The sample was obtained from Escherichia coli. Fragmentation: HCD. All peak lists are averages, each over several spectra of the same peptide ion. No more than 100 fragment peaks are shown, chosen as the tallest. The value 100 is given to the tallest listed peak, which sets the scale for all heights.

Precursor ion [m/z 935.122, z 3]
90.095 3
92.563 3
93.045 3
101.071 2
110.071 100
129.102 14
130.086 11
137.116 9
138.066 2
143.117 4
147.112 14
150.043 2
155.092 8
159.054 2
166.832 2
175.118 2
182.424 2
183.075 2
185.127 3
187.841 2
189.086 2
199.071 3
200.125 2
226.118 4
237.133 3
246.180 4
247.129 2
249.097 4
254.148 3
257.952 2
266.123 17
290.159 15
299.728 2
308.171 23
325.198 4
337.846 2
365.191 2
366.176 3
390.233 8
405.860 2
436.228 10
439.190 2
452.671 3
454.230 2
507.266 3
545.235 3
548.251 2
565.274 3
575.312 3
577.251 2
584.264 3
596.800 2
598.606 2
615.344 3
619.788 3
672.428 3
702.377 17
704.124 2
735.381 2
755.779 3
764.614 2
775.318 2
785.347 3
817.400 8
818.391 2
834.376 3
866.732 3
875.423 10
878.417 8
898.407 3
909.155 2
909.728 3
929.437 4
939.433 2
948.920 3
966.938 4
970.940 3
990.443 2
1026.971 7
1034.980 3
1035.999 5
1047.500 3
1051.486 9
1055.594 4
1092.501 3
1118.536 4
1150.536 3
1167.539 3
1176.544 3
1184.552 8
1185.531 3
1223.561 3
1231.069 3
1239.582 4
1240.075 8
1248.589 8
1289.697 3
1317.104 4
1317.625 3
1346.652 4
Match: AVHQALDAEHRTWAREDDSPQGSVK
Match confidence: 99%
Formula: C118H183N39O41 | Calculated monoisotopic mass: 2802.3434 Da | Explained intensity: 61% | Bond coverage: 12 of 24 | Protein's organism: Escherichia coli
Identified fragments: immonium Q (101.071); immonium H (110.071); y1-H2O (129.102); y1-NH3 (130.086); a2 (143.117); y1 (147.112); internal AL (185.127); internal PQ (226.118); internal VH (237.133); y2 (246.180); internal HQ (266.123); b3-H2O (290.159); b3 (308.171); internal VHQ (365.191); y4 (390.233); b4 (436.228); b5 (507.266); y6 (615.344); y7 (702.377); b7 (735.381); y8 (817.400); y8 iso1 (818.391); y23(3+) (878.417); p-NH3(3+) (929.437); y18(2+) (1034.980); b18(2+) (1051.486); y19(2+) (1092.501); y21(2+) (1184.552); y22-H2O(2+) (1239.582); y22-NH3(2+) (1240.075); y22(2+) (1248.589)